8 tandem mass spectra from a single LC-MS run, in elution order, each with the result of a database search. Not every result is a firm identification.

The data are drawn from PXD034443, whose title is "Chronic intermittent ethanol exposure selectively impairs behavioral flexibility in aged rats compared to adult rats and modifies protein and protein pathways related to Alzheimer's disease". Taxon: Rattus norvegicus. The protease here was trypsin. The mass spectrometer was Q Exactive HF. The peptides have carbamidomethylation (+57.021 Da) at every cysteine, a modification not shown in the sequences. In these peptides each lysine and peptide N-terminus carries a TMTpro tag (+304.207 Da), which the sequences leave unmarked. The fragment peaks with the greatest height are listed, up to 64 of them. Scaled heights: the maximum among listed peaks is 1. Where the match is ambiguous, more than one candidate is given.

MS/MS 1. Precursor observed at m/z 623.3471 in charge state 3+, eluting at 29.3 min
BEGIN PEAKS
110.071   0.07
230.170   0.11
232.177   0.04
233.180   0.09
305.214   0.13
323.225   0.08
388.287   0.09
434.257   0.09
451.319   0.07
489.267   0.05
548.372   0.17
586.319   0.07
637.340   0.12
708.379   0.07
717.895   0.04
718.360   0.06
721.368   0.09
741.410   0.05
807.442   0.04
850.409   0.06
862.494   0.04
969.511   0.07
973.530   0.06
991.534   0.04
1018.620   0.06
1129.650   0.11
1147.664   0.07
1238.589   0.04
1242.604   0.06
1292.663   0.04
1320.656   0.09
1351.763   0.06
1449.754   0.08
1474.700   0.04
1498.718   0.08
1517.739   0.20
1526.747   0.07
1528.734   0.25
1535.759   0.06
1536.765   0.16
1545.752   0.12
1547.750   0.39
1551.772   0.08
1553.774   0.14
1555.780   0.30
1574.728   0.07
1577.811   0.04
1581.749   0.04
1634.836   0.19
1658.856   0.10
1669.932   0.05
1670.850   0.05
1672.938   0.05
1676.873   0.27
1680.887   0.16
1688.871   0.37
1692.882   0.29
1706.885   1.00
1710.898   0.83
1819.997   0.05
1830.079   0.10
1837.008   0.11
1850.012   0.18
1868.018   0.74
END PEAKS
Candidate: ESAEEKPK plus a calcium ion in place of two protons (+37.947 Da), site not determined - 40%
Measured neutral mass: 1867.019 Da
Ion assignments:
BEGIN PEAKS
110.071   0.07 ?
230.170   0.11 ?
232.177   0.04 ?
233.180   0.09 ?
305.214   0.13 tag ion
323.225   0.08 ?
388.287   0.09 ?
434.257   0.09 b1
451.319   0.07 y1
489.267   0.05 ?
548.372   0.17 y2
586.319   0.07 ?
637.340   0.12 ?
708.379   0.07 ?
717.895   0.04 y7^2
718.360   0.06 ?
721.368   0.09 b4
741.410   0.05 ?
807.442   0.04 ?
850.409   0.06 ?
862.494   0.04 ?
969.511   0.07 ?
973.530   0.06 ?
991.534   0.04 ?
1018.620   0.06 ?
1129.650   0.11 y4-H2O
1147.664   0.07 y4
1238.589   0.04 ?
1242.604   0.06 ?
1292.663   0.04 a6
1320.656   0.09 b6
1351.763   0.06 ?
1449.754   0.08 ?
1474.700   0.04 ?
1498.718   0.08 ?
1517.739   0.20 ?
1526.747   0.07 ?
1528.734   0.25 ?
1535.759   0.06 ?
1536.765   0.16 ?
1545.752   0.12 ?
1547.750   0.39 ?
1551.772   0.08 ?
1553.774   0.14 ?
1555.780   0.30 ?
1574.728   0.07 ?
1577.811   0.04 ?
1581.749   0.04 ?
1634.836   0.19 ?
1658.856   0.10 ?
1669.932   0.05 ?
1670.850   0.05 ?
1672.938   0.05 ?
1676.873   0.27 ?
1680.887   0.16 ?
1688.871   0.37 ?
1692.882   0.29 ?
1706.885   1.00 ?
1710.898   0.83 ?
1819.997   0.05 ?
1830.079   0.10 ?
1837.008   0.11 ?
1850.012   0.18 ?
1868.018   0.74 precursor
END PEAKS

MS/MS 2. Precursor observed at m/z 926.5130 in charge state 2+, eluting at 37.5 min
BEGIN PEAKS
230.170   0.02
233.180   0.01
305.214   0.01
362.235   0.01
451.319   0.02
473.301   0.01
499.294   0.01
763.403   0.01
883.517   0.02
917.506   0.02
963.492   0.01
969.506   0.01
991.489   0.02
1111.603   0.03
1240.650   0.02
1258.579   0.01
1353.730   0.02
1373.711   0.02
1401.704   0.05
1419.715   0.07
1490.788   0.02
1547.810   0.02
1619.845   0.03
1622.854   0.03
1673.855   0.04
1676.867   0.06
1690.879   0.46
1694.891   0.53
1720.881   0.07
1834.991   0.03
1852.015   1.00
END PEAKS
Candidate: GHLENNPALEK + a sodium ion in place of a proton (+21.982 Da) (site open) - 40%
Measured neutral mass: 1851.011 Da
Ion assignments:
BEGIN PEAKS
230.170   0.02 ?
233.180   0.01 ?
305.214   0.01 tag ion
362.235   0.01 b1
451.319   0.02 y1
473.301   0.01 ?
499.294   0.01 b2
763.403   0.01 ?
883.517   0.02 y5
917.506   0.02 precursor-H2O^2
963.492   0.01 ?
969.506   0.01 b6
991.489   0.02 ?
1111.603   0.03 y7
1240.650   0.02 y8
1258.579   0.01 ?
1353.730   0.02 y9
1373.711   0.02 a10
1401.704   0.05 b10
1419.715   0.07 ?
1490.788   0.02 y10
1547.810   0.02 ?
1619.845   0.03 ?
1622.854   0.03 ?
1673.855   0.04 ?
1676.867   0.06 ?
1690.879   0.46 ?
1694.891   0.53 ?
1720.881   0.07 ?
1834.991   0.03 ?
1852.015   1.00 precursor
END PEAKS

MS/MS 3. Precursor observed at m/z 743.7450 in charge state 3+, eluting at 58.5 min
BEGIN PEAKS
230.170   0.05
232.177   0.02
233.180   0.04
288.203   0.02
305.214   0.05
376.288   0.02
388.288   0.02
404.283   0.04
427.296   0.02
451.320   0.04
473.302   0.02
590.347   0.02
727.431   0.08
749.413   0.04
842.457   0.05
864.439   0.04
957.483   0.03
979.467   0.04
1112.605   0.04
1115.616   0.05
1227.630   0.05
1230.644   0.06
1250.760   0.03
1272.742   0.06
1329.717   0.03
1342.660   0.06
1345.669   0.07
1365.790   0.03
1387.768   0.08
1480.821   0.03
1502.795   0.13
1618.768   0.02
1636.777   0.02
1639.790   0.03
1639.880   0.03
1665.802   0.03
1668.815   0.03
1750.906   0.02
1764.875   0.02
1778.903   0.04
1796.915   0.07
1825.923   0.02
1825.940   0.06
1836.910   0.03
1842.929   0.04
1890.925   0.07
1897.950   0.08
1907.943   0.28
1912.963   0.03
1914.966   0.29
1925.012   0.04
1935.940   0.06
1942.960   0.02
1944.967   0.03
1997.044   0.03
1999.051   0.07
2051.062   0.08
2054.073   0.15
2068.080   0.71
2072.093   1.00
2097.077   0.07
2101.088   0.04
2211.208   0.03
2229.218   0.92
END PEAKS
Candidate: VGELKDDDFEK, carrying a sodium ion in place of a proton (+21.982 Da) at an undetermined site - 40%
Measured neutral mass: 2228.213 Da
Ion assignments:
BEGIN PEAKS
230.170   0.05 ?
232.177   0.02 ?
233.180   0.04 ?
288.203   0.02 ?
305.214   0.05 tag ion
376.288   0.02 a1
388.288   0.02 ?
404.283   0.04 b1
427.296   0.02 ?
451.320   0.04 y1
473.302   0.02 ?
590.347   0.02 b3
727.431   0.08 y3
749.413   0.04 ?
842.457   0.05 y4
864.439   0.04 ?
957.483   0.03 y5
979.467   0.04 ?
1112.605   0.04 ?
1115.616   0.05 ?
1227.630   0.05 ?
1230.644   0.06 ?
1250.760   0.03 ?
1272.742   0.06 b6
1329.717   0.03 ?
1342.660   0.06 ?
1345.669   0.07 ?
1365.790   0.03 ?
1387.768   0.08 b7
1480.821   0.03 ?
1502.795   0.13 b8
1618.768   0.02 ?
1636.777   0.02 ?
1639.790   0.03 ?
1639.880   0.03 y8
1665.802   0.03 ?
1668.815   0.03 ?
1750.906   0.02 y9-H2O
1764.875   0.02 ?
1778.903   0.04 b10
1796.915   0.07 ?
1825.923   0.02 ?
1825.940   0.06 y10
1836.910   0.03 ?
1842.929   0.04 ?
1890.925   0.07 ?
1897.950   0.08 ?
1907.943   0.28 ?
1912.963   0.03 ?
1914.966   0.29 ?
1925.012   0.04 ?
1935.940   0.06 ?
1942.960   0.02 ?
1944.967   0.03 ?
1997.044   0.03 ?
1999.051   0.07 ?
2051.062   0.08 ?
2054.073   0.15 ?
2068.080   0.71 ?
2072.093   1.00 ?
2097.077   0.07 ?
2101.088   0.04 ?
2211.208   0.03 ?
2229.218   0.92 precursor
END PEAKS

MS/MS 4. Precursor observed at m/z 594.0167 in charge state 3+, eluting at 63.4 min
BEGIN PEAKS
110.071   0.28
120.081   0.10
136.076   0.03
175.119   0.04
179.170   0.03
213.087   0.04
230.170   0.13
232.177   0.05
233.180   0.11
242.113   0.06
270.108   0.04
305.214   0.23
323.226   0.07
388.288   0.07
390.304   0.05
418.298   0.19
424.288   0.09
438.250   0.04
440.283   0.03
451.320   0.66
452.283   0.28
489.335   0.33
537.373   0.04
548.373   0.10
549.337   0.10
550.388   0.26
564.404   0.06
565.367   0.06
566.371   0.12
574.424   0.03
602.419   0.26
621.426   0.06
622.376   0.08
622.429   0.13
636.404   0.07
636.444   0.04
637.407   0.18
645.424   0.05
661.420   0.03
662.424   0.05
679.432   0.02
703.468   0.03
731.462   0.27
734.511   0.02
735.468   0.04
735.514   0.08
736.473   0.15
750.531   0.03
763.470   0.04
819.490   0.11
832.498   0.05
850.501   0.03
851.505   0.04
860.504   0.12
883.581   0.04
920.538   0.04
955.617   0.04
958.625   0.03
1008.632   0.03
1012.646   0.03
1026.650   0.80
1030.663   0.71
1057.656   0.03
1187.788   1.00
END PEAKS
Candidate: LALEETGT(-18.01)EVK - 65%; or LALEET(-18.01)GTEVK - 20%
The peaks do not settle the modification site.
Species: Rattus norvegicus; Measured neutral mass: 1779.028 Da
Ion assignments (best match):
BEGIN PEAKS
110.071   0.28 ?
120.081   0.10 ?
136.076   0.03 ?
175.119   0.04 ?
179.170   0.03 ?
213.087   0.04 ?
230.170   0.13 ?
232.177   0.05 ?
233.180   0.11 ?
242.113   0.06 internal TGT(-18.01)
270.108   0.04 internal GT(-18.01)E
305.214   0.23 tag ion
323.226   0.07 ?
388.288   0.07 ?
390.304   0.05 a1
418.298   0.19 b1
424.288   0.09 ?
438.250   0.04 ?
440.283   0.03 ?
451.320   0.66 y1
452.283   0.28 ?
489.335   0.33 b2
537.373   0.04 ?
548.373   0.10 ?
549.337   0.10 ?
550.388   0.26 y2
564.404   0.06 ?
565.367   0.06 ?
566.371   0.12 ?
574.424   0.03 a3
602.419   0.26 b3
621.426   0.06 ?
622.376   0.08 ?
622.429   0.13 ?
636.404   0.07 ?
636.444   0.04 ?
637.407   0.18 ?
645.424   0.05 ?
661.420   0.03 y3-H2O
662.424   0.05 ?
679.432   0.02 y3
703.468   0.03 a4
731.462   0.27 b4
734.511   0.02 ?
735.468   0.04 ?
735.514   0.08 ?
736.473   0.15 ?
750.531   0.03 ?
763.470   0.04 ?
819.490   0.11 y5
832.498   0.05 ?
850.501   0.03 ?
851.505   0.04 ?
860.504   0.12 b5
883.581   0.04 ?
920.538   0.04 y6
955.617   0.04 ?
958.625   0.03 ?
1008.632   0.03 ?
1012.646   0.03 ?
1026.650   0.80 ?
1030.663   0.71 ?
1057.656   0.03 ?
1187.788   1.00 ?
END PEAKS

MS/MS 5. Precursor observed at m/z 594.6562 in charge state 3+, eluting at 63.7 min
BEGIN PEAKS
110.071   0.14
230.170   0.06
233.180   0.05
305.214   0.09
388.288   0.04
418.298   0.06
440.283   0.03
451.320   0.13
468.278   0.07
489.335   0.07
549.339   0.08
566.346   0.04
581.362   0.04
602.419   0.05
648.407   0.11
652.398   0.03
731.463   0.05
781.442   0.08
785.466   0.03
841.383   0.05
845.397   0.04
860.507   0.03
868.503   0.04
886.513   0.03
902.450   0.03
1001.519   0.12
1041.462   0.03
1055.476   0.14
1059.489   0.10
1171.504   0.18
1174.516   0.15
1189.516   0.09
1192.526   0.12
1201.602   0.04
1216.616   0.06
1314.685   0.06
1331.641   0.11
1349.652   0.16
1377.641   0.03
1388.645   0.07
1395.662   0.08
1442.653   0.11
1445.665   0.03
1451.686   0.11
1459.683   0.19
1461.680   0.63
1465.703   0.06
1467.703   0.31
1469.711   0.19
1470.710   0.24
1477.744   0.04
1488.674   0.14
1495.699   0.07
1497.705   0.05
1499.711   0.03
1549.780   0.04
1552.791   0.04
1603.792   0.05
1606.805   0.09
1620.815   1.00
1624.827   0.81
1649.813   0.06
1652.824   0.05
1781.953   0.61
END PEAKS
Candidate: YLAEVAAGDDK with a sodium ion in place of a proton (+21.982 Da) (unlocalised) - 40%
Measured neutral mass: 1780.947 Da
Ion assignments:
BEGIN PEAKS
110.071   0.14 ?
230.170   0.06 ?
233.180   0.05 ?
305.214   0.09 tag ion
388.288   0.04 ?
418.298   0.06 ?
440.283   0.03 a1
451.320   0.13 y1
468.278   0.07 b1
489.335   0.07 ?
549.339   0.08 ?
566.346   0.04 y2
581.362   0.04 b2
602.419   0.05 ?
648.407   0.11 ?
652.398   0.03 b3
731.463   0.05 ?
781.442   0.08 b4
785.466   0.03 ?
841.383   0.05 ?
845.397   0.04 ?
860.507   0.03 ?
868.503   0.04 ?
886.513   0.03 ?
902.450   0.03 y6
1001.519   0.12 y7
1041.462   0.03 ?
1055.476   0.14 ?
1059.489   0.10 ?
1171.504   0.18 ?
1174.516   0.15 ?
1189.516   0.09 ?
1192.526   0.12 ?
1201.602   0.04 y9
1216.616   0.06 b9
1314.685   0.06 y10
1331.641   0.11 b10
1349.652   0.16 ?
1377.641   0.03 ?
1388.645   0.07 ?
1395.662   0.08 ?
1442.653   0.11 ?
1445.665   0.03 ?
1451.686   0.11 ?
1459.683   0.19 ?
1461.680   0.63 ?
1465.703   0.06 ?
1467.703   0.31 ?
1469.711   0.19 ?
1470.710   0.24 ?
1477.744   0.04 ?
1488.674   0.14 ?
1495.699   0.07 ?
1497.705   0.05 ?
1499.711   0.03 ?
1549.780   0.04 ?
1552.791   0.04 ?
1603.792   0.05 ?
1606.805   0.09 ?
1620.815   1.00 ?
1624.827   0.81 ?
1649.813   0.06 ?
1652.824   0.05 ?
1781.953   0.61 precursor
END PEAKS

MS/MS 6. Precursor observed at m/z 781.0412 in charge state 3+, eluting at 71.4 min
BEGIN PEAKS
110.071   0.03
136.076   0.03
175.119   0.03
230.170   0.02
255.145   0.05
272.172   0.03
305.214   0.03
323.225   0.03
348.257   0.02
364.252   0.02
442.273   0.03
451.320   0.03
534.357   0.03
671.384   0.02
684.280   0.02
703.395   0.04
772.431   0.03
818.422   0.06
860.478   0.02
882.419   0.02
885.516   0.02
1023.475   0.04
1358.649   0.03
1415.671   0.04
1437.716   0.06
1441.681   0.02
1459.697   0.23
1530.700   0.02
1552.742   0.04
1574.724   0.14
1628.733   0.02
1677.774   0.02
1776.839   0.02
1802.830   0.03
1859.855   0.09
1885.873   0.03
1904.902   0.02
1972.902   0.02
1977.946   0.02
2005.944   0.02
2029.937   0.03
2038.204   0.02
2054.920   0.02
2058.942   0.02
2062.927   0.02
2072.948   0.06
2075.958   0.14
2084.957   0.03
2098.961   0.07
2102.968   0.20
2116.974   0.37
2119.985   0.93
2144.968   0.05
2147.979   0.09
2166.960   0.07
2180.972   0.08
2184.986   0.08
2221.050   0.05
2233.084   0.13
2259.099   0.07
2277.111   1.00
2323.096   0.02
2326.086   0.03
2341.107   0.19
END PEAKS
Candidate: not identified
Measured neutral mass: 2340.102 Da

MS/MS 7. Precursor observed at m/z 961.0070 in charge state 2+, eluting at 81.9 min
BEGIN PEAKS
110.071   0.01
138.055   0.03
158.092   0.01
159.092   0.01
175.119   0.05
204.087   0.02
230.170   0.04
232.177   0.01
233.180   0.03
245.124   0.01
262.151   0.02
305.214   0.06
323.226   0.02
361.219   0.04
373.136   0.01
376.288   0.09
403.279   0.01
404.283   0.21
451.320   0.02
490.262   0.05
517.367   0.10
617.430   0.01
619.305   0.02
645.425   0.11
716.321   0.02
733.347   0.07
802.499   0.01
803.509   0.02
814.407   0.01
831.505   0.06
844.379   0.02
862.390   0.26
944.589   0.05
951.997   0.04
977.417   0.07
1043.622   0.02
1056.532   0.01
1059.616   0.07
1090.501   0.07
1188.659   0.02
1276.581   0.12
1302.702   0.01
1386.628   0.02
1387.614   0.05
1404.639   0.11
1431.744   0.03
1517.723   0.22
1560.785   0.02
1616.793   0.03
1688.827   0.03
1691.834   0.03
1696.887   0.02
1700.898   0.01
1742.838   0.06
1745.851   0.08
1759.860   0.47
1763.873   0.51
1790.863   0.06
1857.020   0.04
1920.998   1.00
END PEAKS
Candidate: VIQWLDENEEVSR - 99%
Species: Rattus norvegicus; Measured neutral mass: 1919.999 Da
Ion assignments:
BEGIN PEAKS
110.071   0.01 ?
138.055   0.03 ?
158.092   0.01 y1-NH3
159.092   0.01 W immonium
175.119   0.05 y1
204.087   0.02 ?
230.170   0.04 ?
232.177   0.01 ?
233.180   0.03 ?
245.124   0.01 y2-NH3
262.151   0.02 y2
305.214   0.06 tag ion
323.226   0.02 ?
361.219   0.04 y3
373.136   0.01 internal ENE
376.288   0.09 a1
403.279   0.01 ?
404.283   0.21 b1
451.320   0.02 ?
490.262   0.05 y4
517.367   0.10 b2
617.430   0.01 a3
619.305   0.02 y5
645.425   0.11 b3
716.321   0.02 y6-NH3
733.347   0.07 y6
802.499   0.01 ?
803.509   0.02 a4
814.407   0.01 ?
831.505   0.06 b4
844.379   0.02 y7-H2O
862.390   0.26 y7
944.589   0.05 b5
951.997   0.04 precursor-H2O^2
977.417   0.07 y8
1043.622   0.02 ?
1056.532   0.01 ?
1059.616   0.07 b6
1090.501   0.07 y9
1188.659   0.02 b7
1276.581   0.12 y10
1302.702   0.01 b8
1386.628   0.02 y11-H2O
1387.614   0.05 y11-NH3
1404.639   0.11 y11
1431.744   0.03 b9
1517.723   0.22 y12
1560.785   0.02 b10
1616.793   0.03 ?
1688.827   0.03 ?
1691.834   0.03 ?
1696.887   0.02 ?
1700.898   0.01 ?
1742.838   0.06 ?
1745.851   0.08 ?
1759.860   0.47 ?
1763.873   0.51 ?
1790.863   0.06 ?
1857.020   0.04 ?
1920.998   1.00 precursor
END PEAKS

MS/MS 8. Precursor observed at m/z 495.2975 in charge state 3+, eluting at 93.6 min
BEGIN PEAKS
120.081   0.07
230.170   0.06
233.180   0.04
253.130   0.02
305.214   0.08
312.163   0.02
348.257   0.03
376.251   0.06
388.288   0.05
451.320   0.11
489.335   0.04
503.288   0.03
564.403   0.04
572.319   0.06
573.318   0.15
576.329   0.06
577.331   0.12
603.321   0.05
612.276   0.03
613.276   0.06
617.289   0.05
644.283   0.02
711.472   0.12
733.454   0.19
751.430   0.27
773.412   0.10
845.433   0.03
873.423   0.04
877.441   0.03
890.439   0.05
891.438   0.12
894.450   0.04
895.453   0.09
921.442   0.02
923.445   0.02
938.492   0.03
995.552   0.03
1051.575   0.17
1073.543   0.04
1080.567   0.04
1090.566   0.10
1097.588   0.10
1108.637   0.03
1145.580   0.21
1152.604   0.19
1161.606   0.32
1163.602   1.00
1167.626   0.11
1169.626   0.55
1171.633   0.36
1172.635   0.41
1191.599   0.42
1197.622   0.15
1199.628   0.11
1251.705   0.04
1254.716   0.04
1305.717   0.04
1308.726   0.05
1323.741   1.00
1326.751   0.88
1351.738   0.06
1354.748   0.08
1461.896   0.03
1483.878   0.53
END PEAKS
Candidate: ALFDFLK with a sodium ion in place of a proton (+21.982 Da) (unlocalised) - 40%
Measured neutral mass: 1482.871 Da
Ion assignments:
BEGIN PEAKS
120.081   0.07 F immonium
230.170   0.06 ?
233.180   0.04 ?
253.130   0.02 ?
305.214   0.08 tag ion
312.163   0.02 ?
348.257   0.03 a1
376.251   0.06 b1
388.288   0.05 ?
451.320   0.11 y1
489.335   0.04 b2
503.288   0.03 ?
564.403   0.04 y2
572.319   0.06 ?
573.318   0.15 ?
576.329   0.06 ?
577.331   0.12 ?
603.321   0.05 ?
612.276   0.03 ?
613.276   0.06 ?
617.289   0.05 ?
644.283   0.02 ?
711.472   0.12 y3
733.454   0.19 ?
751.430   0.27 ?
773.412   0.10 b4
845.433   0.03 ?
873.423   0.04 ?
877.441   0.03 ?
890.439   0.05 ?
891.438   0.12 ?
894.450   0.04 ?
895.453   0.09 ?
921.442   0.02 ?
923.445   0.02 ?
938.492   0.03 ?
995.552   0.03 y5
1051.575   0.17 ?
1073.543   0.04 ?
1080.567   0.04 ?
1090.566   0.10 ?
1097.588   0.10 ?
1108.637   0.03 y6
1145.580   0.21 ?
1152.604   0.19 ?
1161.606   0.32 ?
1163.602   1.00 ?
1167.626   0.11 ?
1169.626   0.55 ?
1171.633   0.36 ?
1172.635   0.41 ?
1191.599   0.42 ?
1197.622   0.15 ?
1199.628   0.11 ?
1251.705   0.04 ?
1254.716   0.04 ?
1305.717   0.04 ?
1308.726   0.05 ?
1323.741   1.00 ?
1326.751   0.88 ?
1351.738   0.06 ?
1354.748   0.08 ?
1461.896   0.03 ?
1483.878   0.53 precursor
END PEAKS